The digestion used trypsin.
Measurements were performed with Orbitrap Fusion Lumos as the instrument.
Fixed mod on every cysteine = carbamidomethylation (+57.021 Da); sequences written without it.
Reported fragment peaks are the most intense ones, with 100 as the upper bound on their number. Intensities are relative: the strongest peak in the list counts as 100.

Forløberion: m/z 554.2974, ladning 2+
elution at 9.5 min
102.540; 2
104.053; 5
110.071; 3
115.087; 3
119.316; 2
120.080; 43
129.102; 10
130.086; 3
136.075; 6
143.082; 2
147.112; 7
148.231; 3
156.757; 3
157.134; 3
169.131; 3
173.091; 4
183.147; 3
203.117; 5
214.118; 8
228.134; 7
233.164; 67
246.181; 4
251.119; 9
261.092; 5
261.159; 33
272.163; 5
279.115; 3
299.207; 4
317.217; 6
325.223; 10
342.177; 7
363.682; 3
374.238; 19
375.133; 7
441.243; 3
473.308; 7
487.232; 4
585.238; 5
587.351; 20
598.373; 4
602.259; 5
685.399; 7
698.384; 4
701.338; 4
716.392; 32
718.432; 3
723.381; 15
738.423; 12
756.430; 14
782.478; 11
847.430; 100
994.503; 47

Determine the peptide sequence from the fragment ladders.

Given a precursor m/z of 554.2974 and a charge of 2+, the neutral mass equals 1106.580 Da.

The y ions, taken from the C-terminus, build up from water plus a proton (19.018):
y1 147.112: +128.094 = K
y2 246.181: +99.069 = V
y3 317.217: +71.036 = A
y4 374.238: +57.021 = G
y5 473.308: +99.070 = V
y6 587.351: +114.043 = N
y7 716.392: +129.041 = E
y8 847.430: +131.038 = M
y9 994.503: +147.073 = F
Last y ion to MH+: 113.08 = L/I

Peptide: IFMENVGAVK | calculated mass: 1106.579 Da. Telling L from I takes more than these masses.

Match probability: 0.99
Peaks accounted for: 104.05 Imm-M; 120.08 Imm-F; 129.10 y1-H2O; 130.09 y1-NH3; 147.11 y1; 214.12 internal NV; 228.13 internal VGA; 233.16 a2; 246.18 y2; 251.12 internal FM-CO; 261.09 internal ME; 261.16 b2; 279.12 internal FM; 299.21 y3-H2O; 317.22 y3; 342.18 internal NVGA; 374.24 y4; 375.13 internal MEN; 473.31 y5; 587.35 y6; 698.38 y7-H2O; 716.39 y7; 847.43 y8; 994.50 y9